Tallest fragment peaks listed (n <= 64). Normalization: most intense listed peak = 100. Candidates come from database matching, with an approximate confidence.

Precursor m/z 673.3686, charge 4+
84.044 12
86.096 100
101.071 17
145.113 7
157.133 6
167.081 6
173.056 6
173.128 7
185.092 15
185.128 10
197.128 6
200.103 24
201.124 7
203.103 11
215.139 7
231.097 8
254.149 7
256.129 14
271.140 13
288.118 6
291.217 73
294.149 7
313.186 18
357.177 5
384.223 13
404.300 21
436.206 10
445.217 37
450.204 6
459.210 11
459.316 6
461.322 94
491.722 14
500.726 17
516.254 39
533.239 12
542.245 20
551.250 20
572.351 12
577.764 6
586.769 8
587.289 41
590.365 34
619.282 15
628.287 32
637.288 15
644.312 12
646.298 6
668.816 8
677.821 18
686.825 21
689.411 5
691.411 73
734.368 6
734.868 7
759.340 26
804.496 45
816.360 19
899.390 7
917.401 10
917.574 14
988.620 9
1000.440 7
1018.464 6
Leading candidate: [+144.1021]-ANDAAGDGTTTATVLAQAIITEGLK[+144.1021] (0.99)
Monoisotopic mass: 2689.4378 Da; Cleavages seen: 16 of 24; Stretches of unproven order: A1-D3, T11-Q17
Annotation: immonium E-H2O 84.044 | immonium L/I 86.096 | immonium Q 101.071 | LA-CO internal 157.133 | GD internal 173.056 | TV-CO internal 173.128 | TT-H2O internal 185.092 | LA internal 185.128 | IT-H2O internal 197.128 | AQ internal 200.103 | TV internal 201.124 | TT internal 203.103 | IT internal 215.139 | TE internal 231.097 | AQA internal 271.140 | TEG internal 288.118 | y_1 291.217 | LAQ internal 313.186 | LAQA internal 384.223 | y_2 404.300 | b_3 445.217 | y_3 461.322 | b_4 516.254 | y_4-H2O 572.351 | b_5 587.289 | y_4 590.365 | b_6 644.312 | y_5 691.411 | b_7 759.340 | y_6 804.496 | b_8 816.360 | b_9-H2O 899.390 | b_9 917.401 | y_7 917.574 | y_8 988.620 | b_10-H2O 1000.440 | b_10 1018.464

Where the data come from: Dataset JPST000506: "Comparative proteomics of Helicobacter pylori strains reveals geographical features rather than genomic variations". Sample conditions: organism: Helicobacter pylori. The proteins were cleaved with trypsin.